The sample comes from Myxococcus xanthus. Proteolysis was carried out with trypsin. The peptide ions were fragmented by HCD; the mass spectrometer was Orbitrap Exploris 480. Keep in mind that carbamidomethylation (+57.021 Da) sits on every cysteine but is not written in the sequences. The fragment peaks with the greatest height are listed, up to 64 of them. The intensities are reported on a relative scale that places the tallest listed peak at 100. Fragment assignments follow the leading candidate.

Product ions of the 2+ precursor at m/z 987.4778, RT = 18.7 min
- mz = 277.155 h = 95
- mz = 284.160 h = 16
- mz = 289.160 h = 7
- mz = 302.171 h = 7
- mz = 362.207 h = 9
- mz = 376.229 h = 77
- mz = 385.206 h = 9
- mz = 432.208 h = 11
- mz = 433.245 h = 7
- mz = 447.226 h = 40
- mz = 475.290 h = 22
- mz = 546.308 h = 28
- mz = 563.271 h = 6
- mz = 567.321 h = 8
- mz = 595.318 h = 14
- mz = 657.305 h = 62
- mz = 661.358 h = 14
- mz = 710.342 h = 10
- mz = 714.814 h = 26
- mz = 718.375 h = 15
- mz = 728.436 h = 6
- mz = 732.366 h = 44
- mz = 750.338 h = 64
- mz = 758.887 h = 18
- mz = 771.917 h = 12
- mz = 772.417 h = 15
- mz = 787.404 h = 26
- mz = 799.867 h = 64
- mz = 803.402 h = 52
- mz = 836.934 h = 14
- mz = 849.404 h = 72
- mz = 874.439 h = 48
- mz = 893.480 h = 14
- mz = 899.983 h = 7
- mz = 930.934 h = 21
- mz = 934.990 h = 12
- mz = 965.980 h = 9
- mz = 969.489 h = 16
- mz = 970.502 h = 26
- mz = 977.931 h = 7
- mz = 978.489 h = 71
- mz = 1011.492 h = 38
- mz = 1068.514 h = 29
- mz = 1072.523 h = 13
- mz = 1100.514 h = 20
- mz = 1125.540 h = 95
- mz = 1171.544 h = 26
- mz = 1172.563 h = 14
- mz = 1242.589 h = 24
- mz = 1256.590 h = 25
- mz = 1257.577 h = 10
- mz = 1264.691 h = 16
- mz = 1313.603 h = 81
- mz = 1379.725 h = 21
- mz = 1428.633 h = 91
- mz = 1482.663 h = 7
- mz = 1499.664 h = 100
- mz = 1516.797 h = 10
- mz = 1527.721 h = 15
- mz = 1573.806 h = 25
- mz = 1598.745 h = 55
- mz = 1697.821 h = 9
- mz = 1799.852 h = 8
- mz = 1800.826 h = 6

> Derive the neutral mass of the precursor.
Neutral mass: 1972.941 Da; formula: (m/z − 1.00728) × 2.

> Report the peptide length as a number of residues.
20 residues long.

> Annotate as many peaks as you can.
m/z 289.160: y2
m/z 447.226: y4
m/z 546.308: y5
m/z 732.366: y7
m/z 803.402: y8
m/z 874.439: y9
m/z 1011.492: y10
m/z 1068.514: y11
m/z 1125.540: y12
m/z 563.271: y12++
m/z 1256.590: y13
m/z 1313.603: y14
m/z 657.305: y14++
m/z 714.814: y15++
m/z 1499.664: y16
m/z 750.338: y16++
m/z 799.867: y17++
m/z 1697.821: y18
m/z 930.934: y19++
m/z 277.155: b2
m/z 376.229: b3
m/z 475.290: b4
m/z 661.358: b6
m/z 718.375: b7
m/z 849.404: b8
m/z 1100.514: b11
m/z 1171.544: b12
m/z 1242.589: b13
m/z 1428.633: b15
m/z 1527.721: b16
m/z 1598.745: b17
m/z 1799.852: b19
m/z 1482.663: y16-NH3
m/z 1072.523: a11
m/z 978.489: precursor-H2O++
m/z 362.207: int YVV
m/z 385.206: int VVAD
m/z 433.245: int YVVA

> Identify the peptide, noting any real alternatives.
LYVVADGMGGHAAGEVASNR (prob. 0.99)